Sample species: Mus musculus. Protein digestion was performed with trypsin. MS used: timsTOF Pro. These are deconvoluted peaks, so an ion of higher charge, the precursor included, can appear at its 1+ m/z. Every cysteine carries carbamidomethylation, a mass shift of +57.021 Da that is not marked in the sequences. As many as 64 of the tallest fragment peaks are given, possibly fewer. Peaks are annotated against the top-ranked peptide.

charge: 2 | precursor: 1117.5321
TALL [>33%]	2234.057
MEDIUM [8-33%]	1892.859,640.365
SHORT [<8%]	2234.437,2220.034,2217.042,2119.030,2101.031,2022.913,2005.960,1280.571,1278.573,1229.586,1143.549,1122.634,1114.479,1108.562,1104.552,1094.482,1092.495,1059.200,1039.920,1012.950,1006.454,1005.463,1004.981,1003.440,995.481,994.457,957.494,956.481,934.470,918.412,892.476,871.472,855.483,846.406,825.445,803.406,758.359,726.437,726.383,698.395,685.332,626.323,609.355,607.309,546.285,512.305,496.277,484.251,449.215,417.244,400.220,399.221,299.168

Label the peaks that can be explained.
299.168 is int. GLQ, 399.221 is b4, 400.220 is y3-NH3, 417.244 is y3, 512.305 is b5, 546.285 is y4, 640.365 is b6, 803.406 is y6, 825.445 is b8, 918.412 is y15^2, 956.481 is b9, 1005.463 is y8, 1092.495 is y9, 1229.586 is b11, 1278.573 is y10, 1892.859 is y16, 2234.057 is parent

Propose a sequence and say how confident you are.
LVEGLQGQMWSSDWAEELR
Confidence: almost certain, 99%

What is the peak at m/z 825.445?
The ion observed at m/z 825.445 is b8. It represents the first 8 residues (LVEGLQGQ), charge 1+.